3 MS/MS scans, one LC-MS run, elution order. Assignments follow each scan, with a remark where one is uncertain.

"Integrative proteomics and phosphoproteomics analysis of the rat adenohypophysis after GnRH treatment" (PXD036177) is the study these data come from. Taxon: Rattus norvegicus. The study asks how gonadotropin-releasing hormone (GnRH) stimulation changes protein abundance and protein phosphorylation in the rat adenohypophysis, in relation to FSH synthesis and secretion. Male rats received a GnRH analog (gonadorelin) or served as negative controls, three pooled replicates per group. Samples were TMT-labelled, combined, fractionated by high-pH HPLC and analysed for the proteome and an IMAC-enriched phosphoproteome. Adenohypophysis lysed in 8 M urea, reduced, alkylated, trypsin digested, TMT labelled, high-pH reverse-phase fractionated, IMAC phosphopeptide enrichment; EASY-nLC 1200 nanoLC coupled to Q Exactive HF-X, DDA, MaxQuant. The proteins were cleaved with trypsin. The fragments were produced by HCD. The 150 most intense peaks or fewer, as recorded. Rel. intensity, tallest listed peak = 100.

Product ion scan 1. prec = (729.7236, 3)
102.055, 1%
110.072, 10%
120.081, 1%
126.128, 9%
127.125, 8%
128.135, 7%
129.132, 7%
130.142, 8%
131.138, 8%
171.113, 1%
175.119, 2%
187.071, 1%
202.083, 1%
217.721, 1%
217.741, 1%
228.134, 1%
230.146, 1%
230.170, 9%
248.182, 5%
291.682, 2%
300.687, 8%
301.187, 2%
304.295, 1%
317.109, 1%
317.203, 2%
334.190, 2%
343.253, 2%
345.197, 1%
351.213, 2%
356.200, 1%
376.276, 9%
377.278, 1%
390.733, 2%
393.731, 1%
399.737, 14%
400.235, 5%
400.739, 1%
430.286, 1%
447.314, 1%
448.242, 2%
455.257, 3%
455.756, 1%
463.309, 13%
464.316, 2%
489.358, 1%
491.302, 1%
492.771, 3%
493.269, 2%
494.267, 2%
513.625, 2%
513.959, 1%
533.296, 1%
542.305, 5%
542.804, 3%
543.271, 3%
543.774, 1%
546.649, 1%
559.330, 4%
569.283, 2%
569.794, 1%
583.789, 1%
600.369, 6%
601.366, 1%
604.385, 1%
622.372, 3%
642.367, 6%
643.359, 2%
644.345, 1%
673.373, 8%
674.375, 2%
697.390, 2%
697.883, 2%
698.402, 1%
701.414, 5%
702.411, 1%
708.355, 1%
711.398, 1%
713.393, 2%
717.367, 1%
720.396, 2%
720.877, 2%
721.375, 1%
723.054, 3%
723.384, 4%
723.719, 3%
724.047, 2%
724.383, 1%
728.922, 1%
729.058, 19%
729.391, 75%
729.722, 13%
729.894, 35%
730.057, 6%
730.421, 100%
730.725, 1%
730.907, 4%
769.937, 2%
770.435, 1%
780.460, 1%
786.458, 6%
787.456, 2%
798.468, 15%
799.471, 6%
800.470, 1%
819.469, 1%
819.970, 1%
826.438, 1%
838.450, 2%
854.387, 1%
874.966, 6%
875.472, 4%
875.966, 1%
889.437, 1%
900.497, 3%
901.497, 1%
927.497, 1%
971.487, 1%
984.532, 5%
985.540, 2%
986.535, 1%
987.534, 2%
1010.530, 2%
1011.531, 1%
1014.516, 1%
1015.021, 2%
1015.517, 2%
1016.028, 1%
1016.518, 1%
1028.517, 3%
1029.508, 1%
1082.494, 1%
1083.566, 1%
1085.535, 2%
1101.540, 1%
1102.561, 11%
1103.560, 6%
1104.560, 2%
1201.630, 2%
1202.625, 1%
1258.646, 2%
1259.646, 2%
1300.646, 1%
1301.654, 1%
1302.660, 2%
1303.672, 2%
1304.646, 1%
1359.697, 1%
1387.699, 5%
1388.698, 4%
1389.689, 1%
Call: [+229.1629]-SLENLNSDVGEPTHSK[+229.1629] at M+2
ID confidence: 99%
PTMs: a TMT 6/10/11-plex tag on the N-terminus and a TMT 6/10/11-plex tag on K16
Explained intensity: 60%
Assignments:
parent 3+ isotope 729.391
parent 3+ 729.058
y5 798.468
y5 2+ 399.737
parent 3+ 2nd isotope 729.722
y2 463.309
b8 1102.561
imm(H) 110.072
tag ion 230.170
y1 376.276
tag reporter 126.128
tag reporter 130.142
b4 673.373
tag reporter 131.138
y3 2+ 300.687
tag reporter 127.125
tag reporter 128.135
tag reporter 129.132
b5 786.458
y3 600.369
parent 3+ 3rd isotope 730.057
y5 isotope 799.471
b8 isotope 1103.560
b11 1387.699
y4 701.414
y5 2+ isotope 400.235
y7 984.532
y8 2+ 542.305
parent-H2O 3+ isotope 723.384
b3 559.330
b11 isotope 1388.698
b6 900.497
parent-H2O 3+ 723.054
y8 2+ isotope 542.804
y7 2+ 492.771
parent-H2O 3+ 2nd isotope 723.719
y6-H2O 2+ 455.257
b1 317.203
b5 isotope 787.456
y7 isotope 985.540
b10 1258.646
y4 2+ 351.213
b9 1201.630
y2 isotope 464.316
y5-H2O 2+ 390.733
y7 2+ isotope 493.269
b7 987.534
b4 isotope 674.375
b8 2nd isotope 1104.560
parent-H2O 3+ 3rd isotope 724.047
y3 2+ isotope 301.187
b10 isotope 1259.646
b8-NH3 1085.535
y3-H2O 2+ 291.682
int NSD 317.109
b2 430.286
imm(E) 102.055
y5 2+ 2nd isotope 400.739
b9 isotope 1202.625
y5 2nd isotope 800.470
b6 isotope 901.497
y4 isotope 702.411
y1 isotope 377.278
a11 1359.697
y6-H2O 2+ isotope 455.756
int NL 228.134
y7 2nd isotope 986.535
int NS 202.083
y5-H2O 780.460
int GE 187.071
y8-H2O 2+ 533.296

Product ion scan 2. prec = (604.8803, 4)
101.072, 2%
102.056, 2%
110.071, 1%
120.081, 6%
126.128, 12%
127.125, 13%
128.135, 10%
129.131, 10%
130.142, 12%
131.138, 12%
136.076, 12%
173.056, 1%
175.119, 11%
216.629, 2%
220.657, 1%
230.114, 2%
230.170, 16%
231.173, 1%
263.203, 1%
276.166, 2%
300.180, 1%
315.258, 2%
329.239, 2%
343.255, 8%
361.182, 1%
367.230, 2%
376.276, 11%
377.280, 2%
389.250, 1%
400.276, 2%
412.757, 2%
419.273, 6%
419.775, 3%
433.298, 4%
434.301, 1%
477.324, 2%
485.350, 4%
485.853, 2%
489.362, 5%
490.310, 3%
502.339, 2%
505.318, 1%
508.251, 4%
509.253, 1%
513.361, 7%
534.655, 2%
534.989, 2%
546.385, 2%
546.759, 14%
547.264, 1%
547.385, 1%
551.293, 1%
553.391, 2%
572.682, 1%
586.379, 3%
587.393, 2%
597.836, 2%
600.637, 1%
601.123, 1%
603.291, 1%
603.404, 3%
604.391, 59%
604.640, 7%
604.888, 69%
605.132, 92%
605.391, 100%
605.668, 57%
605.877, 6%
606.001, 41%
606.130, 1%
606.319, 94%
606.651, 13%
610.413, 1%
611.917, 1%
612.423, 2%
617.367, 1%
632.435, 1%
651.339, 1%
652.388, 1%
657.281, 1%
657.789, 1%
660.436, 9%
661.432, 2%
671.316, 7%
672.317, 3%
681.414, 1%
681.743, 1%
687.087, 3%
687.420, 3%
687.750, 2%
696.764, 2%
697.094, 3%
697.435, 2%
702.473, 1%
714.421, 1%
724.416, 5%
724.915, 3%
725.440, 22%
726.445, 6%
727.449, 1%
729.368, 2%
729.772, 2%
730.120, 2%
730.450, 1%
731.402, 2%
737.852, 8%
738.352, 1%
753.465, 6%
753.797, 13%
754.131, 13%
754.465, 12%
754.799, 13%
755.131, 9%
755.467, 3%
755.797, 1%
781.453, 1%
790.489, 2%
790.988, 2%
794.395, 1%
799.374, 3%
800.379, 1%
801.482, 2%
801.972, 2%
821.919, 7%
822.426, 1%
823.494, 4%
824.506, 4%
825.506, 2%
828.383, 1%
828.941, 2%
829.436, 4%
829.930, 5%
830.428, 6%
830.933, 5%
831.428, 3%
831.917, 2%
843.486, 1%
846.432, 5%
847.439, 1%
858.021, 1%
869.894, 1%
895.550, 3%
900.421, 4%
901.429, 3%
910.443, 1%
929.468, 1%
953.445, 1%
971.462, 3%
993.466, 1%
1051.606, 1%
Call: [+229.1629]-VAIVK[+229.1629]PGVPMEIVLNK[+229.1629] with a sodium ion in place of a proton (+21.982 Da); the site is not settled
ID confidence: 90%
Assignments:
tag ion 230.170
tag reporter 127.125
tag reporter 131.138
tag reporter 130.142
tag reporter 126.128
y1 376.276
tag reporter 129.131
tag reporter 128.135
b9 2+ 660.436
b3 513.361
y11 2+ 724.416
b5 2+ 485.350
y15 3+ isotope 697.094
y2 490.310
y3-NH3 586.379
y11 2+ isotope 724.915
y1 isotope 377.280
b11 2+ 801.482
b1 329.239
y15 3+ 696.764
b2 400.276
b5 2+ isotope 485.853
y15 3+ 2nd isotope 697.435
y8 2+ 597.836
b4 612.423
b8 2+ 611.917
b12 2+ 858.021
y4 702.473
tag ion isotope 231.173

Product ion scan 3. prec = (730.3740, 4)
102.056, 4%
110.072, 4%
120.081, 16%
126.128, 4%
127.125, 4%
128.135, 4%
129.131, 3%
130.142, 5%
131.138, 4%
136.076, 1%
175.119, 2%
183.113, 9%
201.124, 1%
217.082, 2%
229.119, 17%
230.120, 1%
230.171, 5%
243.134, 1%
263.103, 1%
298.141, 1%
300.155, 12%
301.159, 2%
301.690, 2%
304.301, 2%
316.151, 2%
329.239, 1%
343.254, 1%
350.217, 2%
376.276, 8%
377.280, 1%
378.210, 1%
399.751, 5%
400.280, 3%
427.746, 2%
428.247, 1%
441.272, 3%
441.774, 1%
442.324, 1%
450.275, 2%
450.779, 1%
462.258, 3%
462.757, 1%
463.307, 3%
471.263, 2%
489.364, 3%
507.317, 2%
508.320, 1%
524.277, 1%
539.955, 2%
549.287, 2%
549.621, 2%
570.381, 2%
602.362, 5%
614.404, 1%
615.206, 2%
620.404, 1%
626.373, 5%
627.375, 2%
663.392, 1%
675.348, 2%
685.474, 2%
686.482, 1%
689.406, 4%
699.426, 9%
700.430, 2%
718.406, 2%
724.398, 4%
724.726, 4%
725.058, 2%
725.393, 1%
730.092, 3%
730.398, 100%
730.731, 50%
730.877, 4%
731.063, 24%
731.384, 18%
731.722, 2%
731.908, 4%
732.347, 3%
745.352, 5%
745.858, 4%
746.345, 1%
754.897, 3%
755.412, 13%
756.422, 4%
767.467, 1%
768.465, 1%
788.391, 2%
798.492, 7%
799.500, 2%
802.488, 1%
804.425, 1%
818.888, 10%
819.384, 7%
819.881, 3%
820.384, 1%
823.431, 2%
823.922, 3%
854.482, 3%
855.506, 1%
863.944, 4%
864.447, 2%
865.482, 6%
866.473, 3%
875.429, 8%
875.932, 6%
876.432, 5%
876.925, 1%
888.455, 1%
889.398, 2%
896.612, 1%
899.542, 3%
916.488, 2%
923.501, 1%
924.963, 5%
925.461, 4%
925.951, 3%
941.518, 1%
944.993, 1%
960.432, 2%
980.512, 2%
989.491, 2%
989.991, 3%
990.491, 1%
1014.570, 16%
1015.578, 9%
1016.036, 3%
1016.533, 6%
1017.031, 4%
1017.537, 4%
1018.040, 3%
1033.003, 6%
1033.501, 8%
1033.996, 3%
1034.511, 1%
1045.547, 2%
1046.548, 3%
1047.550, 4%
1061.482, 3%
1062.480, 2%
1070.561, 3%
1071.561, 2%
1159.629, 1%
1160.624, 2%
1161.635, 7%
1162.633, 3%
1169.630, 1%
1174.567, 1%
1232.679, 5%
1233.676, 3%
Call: no reliable match